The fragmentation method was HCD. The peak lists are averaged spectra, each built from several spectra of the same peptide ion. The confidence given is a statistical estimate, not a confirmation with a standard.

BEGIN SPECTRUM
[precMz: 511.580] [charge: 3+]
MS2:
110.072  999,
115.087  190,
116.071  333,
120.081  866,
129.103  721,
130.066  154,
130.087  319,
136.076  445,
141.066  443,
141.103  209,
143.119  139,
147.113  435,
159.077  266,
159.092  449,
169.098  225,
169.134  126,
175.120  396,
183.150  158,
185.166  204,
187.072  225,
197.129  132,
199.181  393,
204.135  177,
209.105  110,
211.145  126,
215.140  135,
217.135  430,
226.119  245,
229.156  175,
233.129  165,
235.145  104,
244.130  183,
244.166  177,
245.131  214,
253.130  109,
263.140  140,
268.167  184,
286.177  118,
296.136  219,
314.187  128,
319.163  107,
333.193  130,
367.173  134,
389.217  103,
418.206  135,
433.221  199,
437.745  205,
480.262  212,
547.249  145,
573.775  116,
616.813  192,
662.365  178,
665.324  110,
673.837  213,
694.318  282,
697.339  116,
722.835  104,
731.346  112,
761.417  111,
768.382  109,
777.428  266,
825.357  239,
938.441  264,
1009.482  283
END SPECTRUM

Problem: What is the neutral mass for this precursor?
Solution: That works out to 1531.718 Da: (m/z − 1.00728) × 3.

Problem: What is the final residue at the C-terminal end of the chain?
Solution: It is lysine (K).

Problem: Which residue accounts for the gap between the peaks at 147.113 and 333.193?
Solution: It works out to 186.080, which fits tryptophan (W) (residue mass 186.079).

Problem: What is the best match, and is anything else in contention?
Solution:
1. ADNGSEGLRNWWK: 99%

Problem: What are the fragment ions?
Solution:
- 147.11: y1
- 333.19: y2
- 480.26: y7^2
- 616.81: y10^2
- 673.84: y11^2
- 731.35: y12^2
- 187.07: b2
- 129.10: y1-18
- 130.09: y1-17
- 665.32: y11-17^2
- 722.84: y12-17^2
- 159.08: a2
- 159.09: imm W